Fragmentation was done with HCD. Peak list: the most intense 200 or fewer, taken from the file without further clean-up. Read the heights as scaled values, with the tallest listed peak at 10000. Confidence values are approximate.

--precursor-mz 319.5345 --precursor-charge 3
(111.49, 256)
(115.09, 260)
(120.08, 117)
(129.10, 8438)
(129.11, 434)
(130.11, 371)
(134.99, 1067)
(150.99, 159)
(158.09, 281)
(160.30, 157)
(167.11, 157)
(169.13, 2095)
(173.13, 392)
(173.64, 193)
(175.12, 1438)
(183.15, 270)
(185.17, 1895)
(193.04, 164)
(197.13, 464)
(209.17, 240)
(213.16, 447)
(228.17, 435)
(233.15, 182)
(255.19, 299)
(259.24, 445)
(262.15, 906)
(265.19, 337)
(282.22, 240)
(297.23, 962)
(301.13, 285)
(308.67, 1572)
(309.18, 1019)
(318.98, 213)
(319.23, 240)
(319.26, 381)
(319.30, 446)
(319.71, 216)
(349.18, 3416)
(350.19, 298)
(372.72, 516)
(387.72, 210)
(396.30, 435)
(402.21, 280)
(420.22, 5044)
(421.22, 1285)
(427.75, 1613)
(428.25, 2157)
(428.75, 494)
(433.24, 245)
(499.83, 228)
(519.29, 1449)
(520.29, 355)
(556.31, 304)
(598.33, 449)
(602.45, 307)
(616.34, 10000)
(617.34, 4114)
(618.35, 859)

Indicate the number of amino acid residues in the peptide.
The peptide has 9 residues.

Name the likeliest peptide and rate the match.
1. IVKPVASSR (99%)

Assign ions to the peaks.
y_1 = 175.12, y_2 = 262.15, y_3 = 349.18, y_4 = 420.22, y_5 = 519.29, y_6 = 616.34, y_6++ = 308.67, y_7++ = 372.72, b_2 = 213.16, y_1-NH3 = 158.09, y_4-H2O = 402.21, y_6-H2O = 598.33, a_2 = 185.17, int. PV-CO = 169.13, int. PV = 197.13, int. VK = 228.17, imm. R = 129.11, y_6++ M+1 = 309.18, y_3 M+1 = 350.19, y_4 M+1 = 421.22, y_5 M+1 = 520.29, y_6 M+1 = 617.34, y_6 M+2 = 618.35

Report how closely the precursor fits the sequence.
Taking 319.5344 as the calculated m/z, the error equals +0.2 ppm.